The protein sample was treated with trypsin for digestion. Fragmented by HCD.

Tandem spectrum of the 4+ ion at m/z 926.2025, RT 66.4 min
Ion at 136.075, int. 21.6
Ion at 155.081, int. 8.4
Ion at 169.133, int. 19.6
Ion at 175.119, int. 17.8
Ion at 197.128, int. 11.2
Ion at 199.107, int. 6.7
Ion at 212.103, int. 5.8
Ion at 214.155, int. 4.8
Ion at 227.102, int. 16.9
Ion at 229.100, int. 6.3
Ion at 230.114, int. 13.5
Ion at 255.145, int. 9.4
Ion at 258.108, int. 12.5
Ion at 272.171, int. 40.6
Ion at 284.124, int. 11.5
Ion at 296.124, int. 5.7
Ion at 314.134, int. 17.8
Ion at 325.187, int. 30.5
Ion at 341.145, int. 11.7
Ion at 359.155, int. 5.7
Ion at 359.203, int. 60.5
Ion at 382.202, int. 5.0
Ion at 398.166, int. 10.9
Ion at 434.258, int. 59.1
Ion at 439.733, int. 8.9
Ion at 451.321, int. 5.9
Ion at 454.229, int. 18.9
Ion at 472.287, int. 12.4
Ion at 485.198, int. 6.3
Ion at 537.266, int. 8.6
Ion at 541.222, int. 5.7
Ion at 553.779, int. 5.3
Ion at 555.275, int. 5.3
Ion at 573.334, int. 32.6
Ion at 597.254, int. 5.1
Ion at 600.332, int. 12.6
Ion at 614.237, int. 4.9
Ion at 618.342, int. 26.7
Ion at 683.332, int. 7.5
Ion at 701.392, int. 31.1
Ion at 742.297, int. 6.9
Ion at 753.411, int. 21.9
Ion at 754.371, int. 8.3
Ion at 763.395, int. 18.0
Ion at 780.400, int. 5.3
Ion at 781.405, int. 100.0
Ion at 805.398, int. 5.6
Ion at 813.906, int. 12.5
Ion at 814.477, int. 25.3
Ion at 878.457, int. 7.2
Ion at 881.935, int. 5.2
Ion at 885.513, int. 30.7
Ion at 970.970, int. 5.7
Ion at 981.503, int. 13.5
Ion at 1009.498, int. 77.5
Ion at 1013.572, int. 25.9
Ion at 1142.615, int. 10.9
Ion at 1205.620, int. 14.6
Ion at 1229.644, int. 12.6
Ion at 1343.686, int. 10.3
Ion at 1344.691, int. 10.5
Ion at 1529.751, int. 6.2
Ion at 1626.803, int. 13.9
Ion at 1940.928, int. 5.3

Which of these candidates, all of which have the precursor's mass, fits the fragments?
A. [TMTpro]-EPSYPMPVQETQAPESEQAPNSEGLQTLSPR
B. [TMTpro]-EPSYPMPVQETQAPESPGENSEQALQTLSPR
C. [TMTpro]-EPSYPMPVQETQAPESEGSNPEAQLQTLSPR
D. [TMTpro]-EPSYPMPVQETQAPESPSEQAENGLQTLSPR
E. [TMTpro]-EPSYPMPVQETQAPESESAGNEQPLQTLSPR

Answer: B
The matched b and y ions number 15 for A, 21 for B, 17 for C, 16 for D and 15 for E.

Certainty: 99%
Identified fragments: 175.119 = y1, 272.171 = y2, 359.203 = y3, 472.287 = y4, 573.334 = y5, 701.392 = y6, 814.477 = y7, 885.513 = y8, 1013.572 = y9, 1142.615 = y10, 1229.644 = y11, 1343.686 = y12, 1529.751 = y14, 1626.803 = y15, 813.906 = y15++, 434.258 = b1, 618.342 = b3, 781.405 = b4, 878.457 = b5, 1009.498 = b6, 1205.620 = b8, 255.145 = y2-NH3, 805.398 = y15-NH3++, 600.332 = b3-H2O, 763.395 = b4-H2O, 753.411 = a4, 981.503 = a6, 155.081 = PG internal, 169.133 = PV-CO internal, 197.128 = PV internal, 199.107 = PE-CO internal, 212.103 = TQ-H2O internal, 227.102 = PE internal, 229.100 = PM internal, 230.114 = TQ internal, 258.108 = QE internal, 284.124 = PGE internal, 296.124 = PES-H2O internal, 314.134 = PES internal, 325.187 = PVQ internal, 341.145 = QET-H2O internal, 359.155 = QET internal, 398.166 = PGEN internal, 454.229 = PVQE internal, 485.198 = PGENS internal, 555.275 = PVQET internal, 597.254 = PESPGE internal, 614.237 = PGENSE internal, 683.332 = PVQETQ internal, 136.075 = imm Y, 1344.691 = y12 iso1